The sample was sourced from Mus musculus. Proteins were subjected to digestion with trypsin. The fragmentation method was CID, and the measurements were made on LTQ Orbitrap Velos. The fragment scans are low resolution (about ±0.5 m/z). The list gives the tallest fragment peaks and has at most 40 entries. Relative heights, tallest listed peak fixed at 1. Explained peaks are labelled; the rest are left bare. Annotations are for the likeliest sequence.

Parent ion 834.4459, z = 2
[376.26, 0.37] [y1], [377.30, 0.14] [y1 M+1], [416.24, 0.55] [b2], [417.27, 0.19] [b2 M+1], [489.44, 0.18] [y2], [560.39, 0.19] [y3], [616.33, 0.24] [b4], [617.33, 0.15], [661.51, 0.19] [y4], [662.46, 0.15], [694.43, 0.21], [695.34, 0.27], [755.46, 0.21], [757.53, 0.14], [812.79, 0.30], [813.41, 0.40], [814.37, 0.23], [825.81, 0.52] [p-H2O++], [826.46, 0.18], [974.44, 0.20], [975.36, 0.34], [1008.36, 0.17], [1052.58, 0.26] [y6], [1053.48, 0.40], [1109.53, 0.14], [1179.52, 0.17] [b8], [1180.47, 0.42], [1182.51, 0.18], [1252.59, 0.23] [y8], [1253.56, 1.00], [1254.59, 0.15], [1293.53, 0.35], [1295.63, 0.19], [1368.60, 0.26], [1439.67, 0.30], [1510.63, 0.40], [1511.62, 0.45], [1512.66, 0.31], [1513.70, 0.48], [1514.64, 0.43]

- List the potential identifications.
  (tmt)-ADAEC(nem)YTALK(tmt) (0.99)

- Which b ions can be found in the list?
  b2, b4 and b8.

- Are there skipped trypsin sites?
  Missed sites: 0.